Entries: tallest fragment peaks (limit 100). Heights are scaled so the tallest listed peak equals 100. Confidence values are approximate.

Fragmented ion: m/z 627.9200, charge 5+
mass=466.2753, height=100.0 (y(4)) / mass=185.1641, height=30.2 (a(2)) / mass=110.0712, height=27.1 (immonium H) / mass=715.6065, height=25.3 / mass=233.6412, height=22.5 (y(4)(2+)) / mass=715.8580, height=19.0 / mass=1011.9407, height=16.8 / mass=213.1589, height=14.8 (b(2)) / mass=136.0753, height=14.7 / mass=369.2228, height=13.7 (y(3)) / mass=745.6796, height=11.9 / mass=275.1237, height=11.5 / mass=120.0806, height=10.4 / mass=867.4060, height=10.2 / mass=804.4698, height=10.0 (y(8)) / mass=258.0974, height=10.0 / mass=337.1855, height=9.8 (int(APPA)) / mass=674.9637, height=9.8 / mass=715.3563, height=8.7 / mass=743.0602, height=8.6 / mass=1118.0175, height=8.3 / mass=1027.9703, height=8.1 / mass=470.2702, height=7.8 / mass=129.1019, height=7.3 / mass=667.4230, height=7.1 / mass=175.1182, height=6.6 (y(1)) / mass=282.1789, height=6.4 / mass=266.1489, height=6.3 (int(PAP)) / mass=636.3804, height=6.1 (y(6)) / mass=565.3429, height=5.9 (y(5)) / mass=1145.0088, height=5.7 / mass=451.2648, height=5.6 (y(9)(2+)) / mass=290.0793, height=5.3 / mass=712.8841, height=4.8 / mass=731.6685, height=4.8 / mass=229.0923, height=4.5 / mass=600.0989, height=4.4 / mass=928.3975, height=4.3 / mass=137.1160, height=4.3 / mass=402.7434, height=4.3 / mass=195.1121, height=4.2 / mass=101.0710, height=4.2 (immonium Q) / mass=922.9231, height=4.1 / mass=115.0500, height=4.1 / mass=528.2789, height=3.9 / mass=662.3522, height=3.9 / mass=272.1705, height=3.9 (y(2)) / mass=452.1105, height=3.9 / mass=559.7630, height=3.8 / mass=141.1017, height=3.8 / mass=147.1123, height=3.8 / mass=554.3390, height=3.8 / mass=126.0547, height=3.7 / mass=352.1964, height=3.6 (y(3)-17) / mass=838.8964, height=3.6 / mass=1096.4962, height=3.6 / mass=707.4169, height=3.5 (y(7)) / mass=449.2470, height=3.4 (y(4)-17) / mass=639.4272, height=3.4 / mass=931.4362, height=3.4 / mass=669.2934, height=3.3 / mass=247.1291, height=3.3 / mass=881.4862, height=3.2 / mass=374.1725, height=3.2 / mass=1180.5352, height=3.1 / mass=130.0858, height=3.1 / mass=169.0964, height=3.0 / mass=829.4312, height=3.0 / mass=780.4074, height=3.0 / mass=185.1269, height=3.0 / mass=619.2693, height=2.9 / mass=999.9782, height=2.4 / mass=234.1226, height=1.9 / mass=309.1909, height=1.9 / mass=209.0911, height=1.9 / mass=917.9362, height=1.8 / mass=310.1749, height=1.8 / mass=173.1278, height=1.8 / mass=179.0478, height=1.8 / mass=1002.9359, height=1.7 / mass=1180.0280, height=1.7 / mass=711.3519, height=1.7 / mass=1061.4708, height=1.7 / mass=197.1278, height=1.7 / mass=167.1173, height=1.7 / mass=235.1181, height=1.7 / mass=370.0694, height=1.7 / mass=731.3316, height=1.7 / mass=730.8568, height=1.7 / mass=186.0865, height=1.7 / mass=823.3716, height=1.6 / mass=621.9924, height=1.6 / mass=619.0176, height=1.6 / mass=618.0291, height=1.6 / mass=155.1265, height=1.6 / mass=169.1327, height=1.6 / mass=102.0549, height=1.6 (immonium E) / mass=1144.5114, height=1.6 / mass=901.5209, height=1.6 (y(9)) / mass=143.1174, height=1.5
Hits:
1. LVC(cam)QGSEGALGHGVGPHQHSGPAPPAAVPPPR isolated at M+1 | fairly high
Monoisotopic mass: 3133.5628 Da; Explained intensity: 42%; Observed mass: 3134.564 Da (M+1 peak)

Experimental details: The sample under study is from Homo sapiens. Experimental condition: strain: HEK293; material: cells; method: SILAC labelling; fraction: 04. Digestion of the proteins employed trypsin. For these spectra the fragmentation method was HCD.